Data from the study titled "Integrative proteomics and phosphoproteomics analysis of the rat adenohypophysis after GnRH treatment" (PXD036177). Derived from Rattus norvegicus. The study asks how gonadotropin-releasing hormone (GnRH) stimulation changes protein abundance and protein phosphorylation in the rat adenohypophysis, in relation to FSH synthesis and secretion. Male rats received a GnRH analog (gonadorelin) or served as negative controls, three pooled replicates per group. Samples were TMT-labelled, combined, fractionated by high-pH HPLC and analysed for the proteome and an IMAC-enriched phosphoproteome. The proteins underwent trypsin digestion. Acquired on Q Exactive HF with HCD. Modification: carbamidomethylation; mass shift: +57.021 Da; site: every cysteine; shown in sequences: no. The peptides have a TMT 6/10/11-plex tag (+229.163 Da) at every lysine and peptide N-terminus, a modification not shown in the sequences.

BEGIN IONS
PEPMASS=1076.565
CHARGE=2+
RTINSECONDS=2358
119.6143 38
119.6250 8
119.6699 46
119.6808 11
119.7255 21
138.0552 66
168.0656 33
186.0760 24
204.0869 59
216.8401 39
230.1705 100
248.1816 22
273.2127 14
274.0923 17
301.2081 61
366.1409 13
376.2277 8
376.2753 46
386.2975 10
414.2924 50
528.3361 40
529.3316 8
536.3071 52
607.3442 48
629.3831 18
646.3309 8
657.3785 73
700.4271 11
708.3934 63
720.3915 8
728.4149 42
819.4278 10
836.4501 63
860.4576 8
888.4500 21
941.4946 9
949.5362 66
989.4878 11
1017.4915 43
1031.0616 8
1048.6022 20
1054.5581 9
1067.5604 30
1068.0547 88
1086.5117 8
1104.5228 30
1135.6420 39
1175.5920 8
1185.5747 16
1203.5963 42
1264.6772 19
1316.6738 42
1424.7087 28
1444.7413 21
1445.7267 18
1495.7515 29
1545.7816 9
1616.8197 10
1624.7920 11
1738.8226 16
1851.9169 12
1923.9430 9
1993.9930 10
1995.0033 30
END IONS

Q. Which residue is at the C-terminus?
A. Lysine, symbol K.

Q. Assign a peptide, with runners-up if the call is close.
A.
1) ALNEACESVIQTACK [almost certain, 99%]

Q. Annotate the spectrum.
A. cleaved tag 230.1705 | a1 273.2127 | b1 301.2081 | y1 376.2753 | a2 386.2975 | b2 414.2924 | b3 528.3361 | y2 536.3071 | y3 607.3442 | a4 629.3831 | b4 657.3785 | y4 708.3934 | b5 728.4149 | y5-NH3 819.4278 | y5 836.4501 | a6 860.4576 | b6 888.4500 | y6 949.5362 | b7 1017.4915 | y7 1048.6022 | parent-H2O^2 1067.5604 | parent-NH3^2 1068.0547 | b8-H2O 1086.5117 | b8 1104.5228 | y8 1135.6420 | a9 1175.5920 | b9-H2O 1185.5747 | b9 1203.5963 | y9 1264.6772 | b10 1316.6738 | y10 1424.7087 | b11 1444.7413 | y11 1495.7515 | b12 1545.7816 | b13 1616.8197 | y12 1624.7920 | y13 1738.8226 | y14 1851.9169

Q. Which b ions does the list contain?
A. b1, b2, b3, b4, b5, b6, b7, b8, b9, b10, b11, b12 and b13.

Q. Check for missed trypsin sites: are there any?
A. Zero.

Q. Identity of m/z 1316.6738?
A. At m/z 1316.6738: b10, corresponding to the first 10 residues (ALNEACESVI), charge 1+.

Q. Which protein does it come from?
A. Golgi apparatus protein 1 (Glg1, Q62638), residues 494 to 508.